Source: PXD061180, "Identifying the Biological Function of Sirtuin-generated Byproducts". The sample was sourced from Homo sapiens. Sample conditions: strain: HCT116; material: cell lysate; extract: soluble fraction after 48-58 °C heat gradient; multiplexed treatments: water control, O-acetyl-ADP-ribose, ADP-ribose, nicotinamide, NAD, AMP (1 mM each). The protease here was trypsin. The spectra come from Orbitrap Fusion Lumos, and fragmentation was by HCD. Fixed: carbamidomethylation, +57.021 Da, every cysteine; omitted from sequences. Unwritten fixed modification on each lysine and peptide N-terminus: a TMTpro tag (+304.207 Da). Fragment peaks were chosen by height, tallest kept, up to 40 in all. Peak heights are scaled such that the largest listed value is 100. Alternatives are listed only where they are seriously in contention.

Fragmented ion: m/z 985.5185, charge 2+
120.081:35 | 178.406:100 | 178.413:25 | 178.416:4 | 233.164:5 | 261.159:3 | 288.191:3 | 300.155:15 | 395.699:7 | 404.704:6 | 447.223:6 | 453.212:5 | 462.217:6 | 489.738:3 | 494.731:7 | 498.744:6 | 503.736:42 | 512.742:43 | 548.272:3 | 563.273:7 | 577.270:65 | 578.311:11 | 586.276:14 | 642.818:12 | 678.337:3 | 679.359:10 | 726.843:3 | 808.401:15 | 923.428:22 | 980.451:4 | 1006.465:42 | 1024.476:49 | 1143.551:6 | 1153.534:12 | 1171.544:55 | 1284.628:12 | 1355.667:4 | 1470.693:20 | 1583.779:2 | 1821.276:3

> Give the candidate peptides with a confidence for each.
1. SGETEDTFIADLVVGL	99%

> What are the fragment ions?
288.19 y3, 578.31 b3, 679.36 b4, 808.40 b5, 923.43 b6, 1024.48 b7, 1171.54 b8, 1284.63 b9, 1355.67 b10, 1470.69 b11, 1583.78 b12, 1006.47 b7-H2O, 1153.53 b8-H2O, 1143.55 a8, 233.16 internal FI-CO, 261.16 internal FI, 300.16 internal IAD, 447.22 internal FIAD, 120.08 F immonium

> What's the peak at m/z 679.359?
The peak at m/z 679.359 belongs to b4, i.e. the first 4 residues (SGET), charge 1+.